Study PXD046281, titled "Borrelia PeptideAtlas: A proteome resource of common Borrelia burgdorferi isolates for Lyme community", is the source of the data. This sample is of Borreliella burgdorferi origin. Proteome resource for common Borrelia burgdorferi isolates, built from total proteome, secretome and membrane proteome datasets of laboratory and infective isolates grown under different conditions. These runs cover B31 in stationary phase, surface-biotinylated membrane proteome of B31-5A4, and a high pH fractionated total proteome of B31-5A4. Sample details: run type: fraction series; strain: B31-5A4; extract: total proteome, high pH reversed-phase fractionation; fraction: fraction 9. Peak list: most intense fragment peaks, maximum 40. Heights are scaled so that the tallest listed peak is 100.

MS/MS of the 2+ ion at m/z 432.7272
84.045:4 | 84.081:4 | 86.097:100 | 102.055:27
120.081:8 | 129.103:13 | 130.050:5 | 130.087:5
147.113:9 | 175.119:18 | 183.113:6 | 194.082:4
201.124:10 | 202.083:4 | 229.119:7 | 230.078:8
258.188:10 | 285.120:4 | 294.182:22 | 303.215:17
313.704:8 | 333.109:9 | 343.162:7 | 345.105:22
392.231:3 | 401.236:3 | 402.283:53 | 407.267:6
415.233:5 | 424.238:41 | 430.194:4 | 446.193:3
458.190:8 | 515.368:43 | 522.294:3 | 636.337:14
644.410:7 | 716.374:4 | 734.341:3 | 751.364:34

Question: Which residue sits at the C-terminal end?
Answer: Lysine, i.e. K.

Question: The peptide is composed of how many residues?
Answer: 7 amino acid residues.

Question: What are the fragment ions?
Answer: K-NH3 immonium (84.081), L/I immonium (86.097), F immonium (120.081), y1-H2O (129.103), y1-NH3 (130.087), y1 (147.113), a2 (201.124), int. DN-CO (202.083), b2 (229.119), int. DN (230.078), y2 (294.182), b3 (343.162), int. DNN[Deamidated] (345.105), y3 (407.267), a4 (430.194), b4 (458.190), y4 (522.294), y5 (636.337), y6-NH3 (734.341), y6 (751.364)

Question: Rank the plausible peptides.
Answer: IDNN[Deamidated]LFK
Est. probability: 98%